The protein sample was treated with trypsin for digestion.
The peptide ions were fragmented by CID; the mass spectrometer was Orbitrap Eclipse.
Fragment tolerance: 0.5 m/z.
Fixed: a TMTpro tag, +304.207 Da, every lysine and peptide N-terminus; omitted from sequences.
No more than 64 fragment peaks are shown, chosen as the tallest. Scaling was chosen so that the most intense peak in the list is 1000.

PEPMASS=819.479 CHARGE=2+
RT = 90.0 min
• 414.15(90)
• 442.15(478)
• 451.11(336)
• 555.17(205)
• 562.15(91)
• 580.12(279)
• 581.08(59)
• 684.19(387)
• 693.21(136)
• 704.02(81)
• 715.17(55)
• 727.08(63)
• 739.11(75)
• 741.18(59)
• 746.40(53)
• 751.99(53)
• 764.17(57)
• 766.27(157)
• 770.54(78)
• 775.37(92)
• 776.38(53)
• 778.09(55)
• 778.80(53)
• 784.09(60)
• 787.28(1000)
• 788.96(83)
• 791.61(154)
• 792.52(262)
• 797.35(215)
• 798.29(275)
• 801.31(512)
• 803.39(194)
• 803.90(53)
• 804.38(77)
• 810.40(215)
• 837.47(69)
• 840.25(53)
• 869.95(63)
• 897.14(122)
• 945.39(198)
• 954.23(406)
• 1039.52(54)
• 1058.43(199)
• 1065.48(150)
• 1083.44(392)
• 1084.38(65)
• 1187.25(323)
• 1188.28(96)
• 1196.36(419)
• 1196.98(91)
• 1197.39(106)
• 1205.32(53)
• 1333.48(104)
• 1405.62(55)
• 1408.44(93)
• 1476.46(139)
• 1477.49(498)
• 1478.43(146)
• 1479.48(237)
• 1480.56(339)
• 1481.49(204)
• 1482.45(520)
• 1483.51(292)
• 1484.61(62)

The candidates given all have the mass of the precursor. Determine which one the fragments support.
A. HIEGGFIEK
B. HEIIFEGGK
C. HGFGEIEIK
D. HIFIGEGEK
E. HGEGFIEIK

A

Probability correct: 99%
Matched peaks:
- b1, 442.15
- y8, 1196.36
- y6, 954.23
- y7, 1083.44
- b3, 684.19
- y1, 451.11
- y2, 580.12
- b5, 798.29
- parent-H2O++, 810.40
- b2, 555.17
- b7, 1058.43
- b6, 945.39
- y7-H2O, 1065.48
- y3, 693.21
- y2-H2O, 562.15
- a1, 414.15
- y7 13C, 1084.38
- b4, 741.18
- y2 13C, 581.08
- y4, 840.25